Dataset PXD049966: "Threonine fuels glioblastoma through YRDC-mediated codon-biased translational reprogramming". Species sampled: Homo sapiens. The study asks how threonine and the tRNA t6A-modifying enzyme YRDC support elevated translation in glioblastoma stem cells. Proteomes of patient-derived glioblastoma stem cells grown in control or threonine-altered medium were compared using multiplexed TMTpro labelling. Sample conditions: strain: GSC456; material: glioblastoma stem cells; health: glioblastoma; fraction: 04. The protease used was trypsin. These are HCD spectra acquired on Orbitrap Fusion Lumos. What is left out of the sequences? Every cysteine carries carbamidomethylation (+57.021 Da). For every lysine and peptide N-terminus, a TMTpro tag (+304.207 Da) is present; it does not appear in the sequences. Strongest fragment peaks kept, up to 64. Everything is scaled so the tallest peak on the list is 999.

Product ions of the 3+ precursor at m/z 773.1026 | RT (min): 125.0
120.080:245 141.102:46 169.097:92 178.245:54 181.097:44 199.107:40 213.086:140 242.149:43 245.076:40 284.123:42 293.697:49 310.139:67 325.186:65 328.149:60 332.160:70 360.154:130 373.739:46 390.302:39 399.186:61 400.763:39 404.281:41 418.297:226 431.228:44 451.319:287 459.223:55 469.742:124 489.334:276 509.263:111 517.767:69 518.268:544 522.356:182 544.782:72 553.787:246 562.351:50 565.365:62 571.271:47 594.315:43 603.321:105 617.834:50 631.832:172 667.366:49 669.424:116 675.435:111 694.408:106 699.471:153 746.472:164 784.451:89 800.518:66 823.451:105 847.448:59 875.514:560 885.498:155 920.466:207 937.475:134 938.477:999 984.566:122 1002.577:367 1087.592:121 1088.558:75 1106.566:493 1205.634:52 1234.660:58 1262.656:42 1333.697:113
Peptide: VASLAEPDFVVTDFAK
Chance of being right: 99%
Not ruled out: none in contention
Formula: C95[13C]14H171N19[15N]4O31
Matched intensity: 28%
Cleavages seen: 13 of 15
Source protein: Ubiquitin-like modifier-activating enzyme 1 (UBA1, P22314)
Organism: Homo sapiens
Observed mass: 2316.286 Da
Peptide ends: one end was not made by the enzyme
Peak labels:
  451.319 y1
  522.356 y2
  669.424 y3
  784.451 y4
  885.498 y5
  984.566 y6
  404.281 b1
  562.351 b3
  675.435 b4
  746.472 b5
  875.514 b6
  1087.592 b8
  1234.660 b9
  360.154 int. PDF
  459.223 int. PDFV
  120.080 imm F